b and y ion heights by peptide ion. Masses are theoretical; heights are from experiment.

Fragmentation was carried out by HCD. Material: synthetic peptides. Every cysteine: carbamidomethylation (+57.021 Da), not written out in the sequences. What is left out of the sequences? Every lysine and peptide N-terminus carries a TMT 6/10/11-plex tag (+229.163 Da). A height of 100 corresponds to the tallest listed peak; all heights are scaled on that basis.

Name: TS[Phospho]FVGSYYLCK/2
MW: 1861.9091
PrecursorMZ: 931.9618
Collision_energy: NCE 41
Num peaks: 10
331.218 50 b1
376.276 100 y1
498.216 5 b2
536.306 83 y2
649.390 49 y3
812.454 30 y4
975.517 11 y5
1062.549 9 y6
1119.571 30 y7
1218.639 9 y8

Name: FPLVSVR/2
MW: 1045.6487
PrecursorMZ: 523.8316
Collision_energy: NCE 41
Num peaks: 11
175.119 78 y1
274.187 7 y2
361.219 9 y3
377.239 76 b1
460.288 11 y4
474.291 13 b2
573.372 8 y5
587.375 70 b3
670.425 100 y6
686.444 33 b4
773.476 29 b5

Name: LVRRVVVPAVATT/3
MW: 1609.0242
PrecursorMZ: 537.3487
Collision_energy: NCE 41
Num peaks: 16
120.066 30 y1
221.113 20 y2
299.716 2 b3^2
343.254 3 b1
377.766 4 b4^2
427.300 3 b5^2
442.323 2 b2
476.835 10 b6^2
526.369 14 b7^2
574.895 27 b8^2
598.424 3 b3
610.414 100 b9^2
659.948 36 b10^2
695.466 9 b11^2
1051.730 2 b7
1219.820 3 b9

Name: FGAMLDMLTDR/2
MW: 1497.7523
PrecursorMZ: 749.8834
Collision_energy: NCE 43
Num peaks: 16
175.119 100 y1
290.146 9 y2
377.239 19 b1
391.194 5 y3
434.260 20 b2
504.278 7 y4
505.297 40 b3
635.318 69 y5
636.338 50 b4
749.422 9 b5
864.449 75 b6
994.470 3 y8
995.489 11 b7
1065.507 2 y9
1108.573 1 b8
1122.528 8 y10

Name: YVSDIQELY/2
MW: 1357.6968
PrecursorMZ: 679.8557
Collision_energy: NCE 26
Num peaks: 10
182.081 10 y1
295.165 16 y2
492.302 5 b2
552.266 1 y4
579.334 3 b3
694.361 78 b4
807.445 80 b5
935.504 39 b6
1064.546 100 b7
1177.630 5 b8

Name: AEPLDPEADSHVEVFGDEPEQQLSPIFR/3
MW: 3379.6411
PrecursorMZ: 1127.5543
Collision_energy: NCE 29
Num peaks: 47
175.119 5 y1
301.207 5 b1
322.187 4 y2
430.250 21 b2
527.303 1 b3
532.324 19 y4
607.830 2 y10^2
619.356 15 y5
640.387 5 b4
696.336 46 b11^2
732.440 5 y6
745.870 36 b12^2
755.414 100 b5
810.391 79 b13^2
859.925 49 b14^2
933.460 18 b15^2
961.970 5 b16^2
981.509 7 b7
988.557 8 y8
1019.484 17 b17^2
1052.546 5 b8
1064.029 4 y18^2
1084.005 19 b18^2
1107.545 6 y19^2
1117.600 2 y9
1167.573 22 b9
1197.053 3 b20^2
1200.577 2 y21^2
1214.653 43 y10
1254.605 24 b10
1261.082 2 b21^2
1313.625 21 y23^2
1325.111 4 b22^2
1343.695 25 y11
1381.653 4 b23^2
1391.664 3 b11
1425.169 3 b24^2
1458.722 9 y12
1476.207 2 y26^2
1490.732 1 b12
1515.744 34 y13
1603.772 1 b27^2
1662.812 34 y14
1718.844 1 b14
1761.881 15 y15
1890.923 19 y16
1989.992 6 y17

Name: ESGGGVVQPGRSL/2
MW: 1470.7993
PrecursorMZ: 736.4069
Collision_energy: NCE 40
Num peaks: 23
132.102 3 y1
219.134 10 y2
359.213 57 b1
375.235 4 y3
432.257 4 y4
446.245 17 b2
503.266 10 b3
529.309 47 y5
560.288 14 b4
617.309 64 b5
627.344 12 b11^2
657.368 15 y6
670.860 7 b12^2
716.378 100 b6
756.436 8 y7
815.446 53 b7
855.505 3 y8
912.526 3 y9
943.505 36 b8
969.548 5 y10
1026.569 13 y11
1097.579 3 b10
1113.601 24 y12

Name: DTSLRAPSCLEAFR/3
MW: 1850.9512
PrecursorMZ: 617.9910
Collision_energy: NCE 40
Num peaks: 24
175.119 100 y1
322.187 9 y2
345.197 38 b1
393.224 45 y3
401.735 43 b5^2
437.253 4 b6^2
446.245 15 b2
490.237 6 y8^2
522.267 15 y4
529.296 13 b8^2
533.277 49 b3
609.311 30 b9^2
635.351 11 y5
646.361 19 b4
660.348 2 y11^2
665.853 13 b10^2
730.374 34 b11^2
754.388 19 y13^2
765.893 9 b12^2
795.382 11 y6
839.427 4 b13^2
882.414 17 y7
979.467 28 y8
1050.504 15 y9

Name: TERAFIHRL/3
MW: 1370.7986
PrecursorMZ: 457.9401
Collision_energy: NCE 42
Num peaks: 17
132.102 5 y1
213.135 11 y3^2
288.203 21 y2
308.684 40 b3^2
331.218 40 b1
344.203 16 b4^2
417.737 61 b5^2
425.262 100 y3
474.279 31 b6^2
521.301 14 y8^2
538.346 33 y4
542.809 44 b7^2
685.414 20 y5
687.399 7 b4
756.452 13 y6
834.467 12 b5
947.551 12 b6

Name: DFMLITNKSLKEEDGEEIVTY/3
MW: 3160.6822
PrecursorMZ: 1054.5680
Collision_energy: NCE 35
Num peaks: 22
182.081 36 y1
283.129 100 y2
345.197 73 b1
492.266 45 b2
623.306 64 b3
624.324 18 y5
711.415 36 b8^2
736.390 73 b4
754.931 36 b9^2
811.473 18 b10^2
849.474 55 b5
950.522 18 b6
990.102 18 b11^2
1049.570 18 y14^2
1064.565 9 b7
1119.145 18 b13^2
1176.658 55 b14^2
1269.690 36 b16^2
1270.199 27 y18^2
1334.211 82 b17^2
1390.753 18 b18^2
1440.288 9 b19^2

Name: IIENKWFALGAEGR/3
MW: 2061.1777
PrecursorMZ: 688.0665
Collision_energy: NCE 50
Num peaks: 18
175.119 65 y1
181.095 1 y3^2
232.140 95 y2
343.254 100 b1
361.183 7 y3
432.220 6 y4
456.338 36 b2
489.242 22 y5
528.845 33 b5^2
585.381 32 b3
602.326 15 y6
621.884 12 b6^2
673.363 20 y7
695.418 7 b7^2
699.424 22 b4
730.937 3 b8^2
820.431 17 y8
1006.510 11 y9

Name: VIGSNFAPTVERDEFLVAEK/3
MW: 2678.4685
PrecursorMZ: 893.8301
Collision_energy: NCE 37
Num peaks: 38
329.239 100 b1
376.276 52 y1
442.323 38 b2
499.344 14 b3
505.318 24 y2
576.355 48 y3
586.376 12 b4
668.377 18 y9^2
675.424 26 y4
700.419 30 b5
732.898 2 y10^2
750.922 4 b12^2
782.433 2 y11^2
788.508 14 y5
808.436 14 b13^2
847.488 24 b6
872.957 12 b14^2
881.483 14 y13^2
917.001 8 y14^2
918.525 42 b7
935.576 14 y6
946.491 6 b15^2
990.536 6 y15^2
1003.033 10 b16^2
1047.557 6 y16^2
1052.568 8 b17^2
1064.619 8 y7
1088.086 6 b18^2
1091.073 6 y17^2
1116.625 4 b9
1119.584 22 y18^2
1152.607 8 b19^2
1176.126 30 y19^2
1179.646 8 y8
1215.693 2 b10
1344.736 2 b11
1744.907 2 b14
1761.958 4 y13